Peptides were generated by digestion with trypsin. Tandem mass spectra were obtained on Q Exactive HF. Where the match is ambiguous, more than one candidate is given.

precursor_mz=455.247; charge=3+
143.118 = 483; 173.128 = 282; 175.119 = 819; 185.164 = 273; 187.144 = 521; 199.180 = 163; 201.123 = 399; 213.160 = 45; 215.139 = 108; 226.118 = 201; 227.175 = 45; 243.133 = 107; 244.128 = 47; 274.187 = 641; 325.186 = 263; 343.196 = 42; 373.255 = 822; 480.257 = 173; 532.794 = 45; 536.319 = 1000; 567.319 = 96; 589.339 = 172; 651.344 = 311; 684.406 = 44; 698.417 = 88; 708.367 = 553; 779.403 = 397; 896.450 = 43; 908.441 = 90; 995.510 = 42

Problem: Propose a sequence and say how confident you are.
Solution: AATVLEAGDYVVR
Assignment confidence: 0.99
Also possible: none in contention

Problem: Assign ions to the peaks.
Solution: 173.128 internal TV-CO | 175.119 y1 | 185.164 internal VL-CO | 201.123 internal TV | 213.160 internal VL | 215.139 internal LE-CO | 226.118 b3-H2O | 243.133 internal LE | 244.128 b3 | 274.187 y2 | 325.186 b4-H2O | 343.196 b4 | 373.255 y3 | 536.319 y4 | 567.319 b6-H2O | 651.344 y5 | 708.367 y6 | 779.403 y7 | 908.441 y8

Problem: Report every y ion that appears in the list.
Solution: y1, y2, y3, y4, y5, y6, y7 and y8.

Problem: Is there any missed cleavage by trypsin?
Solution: The peptide contains none.

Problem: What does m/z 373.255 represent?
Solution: Assignment for m/z 373.255: y3, i.e. the last 3 residues (VVR), charge 1+.